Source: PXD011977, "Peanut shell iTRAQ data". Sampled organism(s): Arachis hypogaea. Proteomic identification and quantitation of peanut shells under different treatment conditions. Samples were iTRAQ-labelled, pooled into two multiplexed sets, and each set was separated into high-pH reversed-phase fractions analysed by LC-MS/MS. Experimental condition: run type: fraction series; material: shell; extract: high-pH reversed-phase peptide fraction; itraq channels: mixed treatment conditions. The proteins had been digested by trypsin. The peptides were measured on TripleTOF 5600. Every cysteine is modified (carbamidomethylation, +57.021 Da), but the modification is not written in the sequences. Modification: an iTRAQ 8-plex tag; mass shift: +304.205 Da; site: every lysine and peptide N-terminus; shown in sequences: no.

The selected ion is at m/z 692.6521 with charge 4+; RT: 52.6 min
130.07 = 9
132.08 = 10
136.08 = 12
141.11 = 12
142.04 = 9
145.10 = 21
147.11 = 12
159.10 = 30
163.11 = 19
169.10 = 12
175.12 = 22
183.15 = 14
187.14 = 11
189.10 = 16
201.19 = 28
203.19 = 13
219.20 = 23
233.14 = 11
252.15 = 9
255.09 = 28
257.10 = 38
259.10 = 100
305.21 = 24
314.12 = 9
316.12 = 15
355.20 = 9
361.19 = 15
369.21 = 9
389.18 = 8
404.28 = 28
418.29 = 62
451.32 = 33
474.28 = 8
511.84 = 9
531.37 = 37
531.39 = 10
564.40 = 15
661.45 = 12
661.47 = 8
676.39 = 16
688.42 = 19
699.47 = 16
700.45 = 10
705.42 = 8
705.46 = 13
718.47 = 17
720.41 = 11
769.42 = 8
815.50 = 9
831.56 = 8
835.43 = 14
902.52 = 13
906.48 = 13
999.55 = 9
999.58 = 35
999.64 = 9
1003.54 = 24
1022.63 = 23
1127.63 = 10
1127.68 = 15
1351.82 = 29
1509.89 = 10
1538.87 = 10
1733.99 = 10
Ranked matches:
  GKLDVTEWLTNALGPLK, fairly confident
Modified residues: only the fixed ones | Theoretical neutral mass: 2766.6412 Da | Precursor error: -22.3 ppm | Cleavages seen: 6 of 16 | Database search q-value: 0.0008 | Observed mass: 2766.579 Da | Residues the ladder does not order: G1-D4, V5-A12
Peak annotations:
  451.32 y1
  305.21 whole tag
  1022.63 b4
  718.47 y4
  564.40 y2
  661.45 y3
  1733.99 b10-H2O
  831.56 y5